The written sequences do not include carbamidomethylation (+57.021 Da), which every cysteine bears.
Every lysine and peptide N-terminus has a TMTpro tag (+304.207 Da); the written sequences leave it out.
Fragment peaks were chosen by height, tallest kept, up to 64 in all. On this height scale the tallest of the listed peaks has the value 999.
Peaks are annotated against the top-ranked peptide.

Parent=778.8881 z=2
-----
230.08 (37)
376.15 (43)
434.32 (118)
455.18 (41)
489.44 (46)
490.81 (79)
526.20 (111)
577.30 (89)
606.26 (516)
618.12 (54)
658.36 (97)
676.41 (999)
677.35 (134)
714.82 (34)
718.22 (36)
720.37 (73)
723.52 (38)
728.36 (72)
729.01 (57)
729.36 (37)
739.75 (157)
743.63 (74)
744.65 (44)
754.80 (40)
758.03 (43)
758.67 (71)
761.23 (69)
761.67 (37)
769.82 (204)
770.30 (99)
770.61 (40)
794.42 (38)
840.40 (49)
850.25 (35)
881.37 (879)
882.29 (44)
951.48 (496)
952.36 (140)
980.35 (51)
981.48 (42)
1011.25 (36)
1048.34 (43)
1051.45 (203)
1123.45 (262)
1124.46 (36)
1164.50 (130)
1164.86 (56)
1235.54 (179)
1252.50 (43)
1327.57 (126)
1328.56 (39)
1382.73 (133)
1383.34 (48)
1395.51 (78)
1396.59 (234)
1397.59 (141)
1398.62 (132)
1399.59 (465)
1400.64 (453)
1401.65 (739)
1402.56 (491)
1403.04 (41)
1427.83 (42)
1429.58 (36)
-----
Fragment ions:
y3-17: 376.15
b1: 434.32
y5: 577.30
b3: 606.26
y6-18: 658.36
y6: 676.41
y6 iso1: 677.35
parent-18^2: 769.82
b5: 881.37
b5 iso1: 882.29
y8: 951.48
y8 iso1: 952.36
b6: 980.35
b7: 1051.45
y10: 1123.45
y10 iso1: 1124.46
b8: 1164.50
b9: 1235.54
b10: 1382.73
Putative IDs:
1. EGDCDVALAFR (near certain, 99%)
PTMs: only the fixed ones | Theoretical neutral mass: 1555.7625 Da | Mass error: -0.6 ppm | Bond coverage: 8 of 10 | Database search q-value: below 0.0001 | Species: Streptomyces formicae | Precursor neutral mass: 1555.762 Da | Residues whose order the peaks leave open: G2-D3, C4-D5

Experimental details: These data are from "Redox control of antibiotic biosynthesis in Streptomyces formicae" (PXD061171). Material from Streptomyces formicae was analysed. The sample: material: whole-cell biomass; medium: SFM agar; time: 5 days growth. Protein cleavage by trypsin. The spectra come from Orbitrap Eclipse, and fragmentation was by CID. The fragment scans are low resolution (about ±0.5 m/z).